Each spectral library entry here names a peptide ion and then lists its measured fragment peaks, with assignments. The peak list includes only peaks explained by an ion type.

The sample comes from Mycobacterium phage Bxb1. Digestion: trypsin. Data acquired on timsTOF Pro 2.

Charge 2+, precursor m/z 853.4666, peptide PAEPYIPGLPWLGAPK
244.163 = 4 y2+,
261.120 = 2 internal PY,
298.138 = 22 b3+,
372.221 = 2 y4+,
374.206 = 9 internal PYI,
395.195 = 4 b4+,
558.254 = 11 b5+,
574.841 = 3 y11++,
641.359 = 3 internal PYIPGL,
643.338 = 20 a6+,
671.336 = 93 b6+,
704.898 = 29 y13++,
768.438 = 9 y7+,
769.422 = 6 y14++,
769.922 = 11 y14++ isotope,
938.531 = 5 y9+,
1035.595 = 100 y10+,
1408.789 = 10 y13+
Posterior probability: 99%